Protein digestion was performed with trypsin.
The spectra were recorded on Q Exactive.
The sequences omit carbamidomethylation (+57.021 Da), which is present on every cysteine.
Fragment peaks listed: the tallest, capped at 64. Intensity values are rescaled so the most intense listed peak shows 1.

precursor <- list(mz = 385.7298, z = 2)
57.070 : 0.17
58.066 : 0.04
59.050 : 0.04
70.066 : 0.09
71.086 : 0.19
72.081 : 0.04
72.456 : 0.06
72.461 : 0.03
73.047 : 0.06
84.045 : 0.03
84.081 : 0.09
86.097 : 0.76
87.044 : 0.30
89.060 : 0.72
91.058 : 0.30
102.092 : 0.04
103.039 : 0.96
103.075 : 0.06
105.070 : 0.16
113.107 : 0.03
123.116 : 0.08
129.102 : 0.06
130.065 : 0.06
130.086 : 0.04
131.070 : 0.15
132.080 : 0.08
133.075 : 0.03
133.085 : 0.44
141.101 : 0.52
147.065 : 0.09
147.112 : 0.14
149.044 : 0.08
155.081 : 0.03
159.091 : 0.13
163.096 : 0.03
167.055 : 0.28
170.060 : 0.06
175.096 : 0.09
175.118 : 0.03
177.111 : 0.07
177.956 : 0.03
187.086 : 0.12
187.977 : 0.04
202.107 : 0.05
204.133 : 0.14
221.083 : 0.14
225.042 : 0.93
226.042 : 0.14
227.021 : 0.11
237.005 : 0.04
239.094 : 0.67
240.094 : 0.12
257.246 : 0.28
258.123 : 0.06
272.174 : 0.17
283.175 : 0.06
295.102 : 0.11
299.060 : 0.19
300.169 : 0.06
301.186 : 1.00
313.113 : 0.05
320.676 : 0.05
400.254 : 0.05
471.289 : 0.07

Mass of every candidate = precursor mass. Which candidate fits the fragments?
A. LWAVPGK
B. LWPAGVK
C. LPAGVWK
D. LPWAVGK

A. Matched b and y ions by option: 6 for A, 3 for B, 1 for C and 2 for D.

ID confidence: 0.99
Peak assignments:
mz,ion
301.186,y3
86.097,imm L/I
272.174,a2
147.112,y1
204.133,y2
159.091,imm W
70.066,imm P
84.081,imm K-NH3
471.289,y5
300.169,b2
283.175,y3-H2O
129.102,y1-H2O
400.254,y4
320.676,y6-NH3++
130.086,y1-NH3
72.081,imm V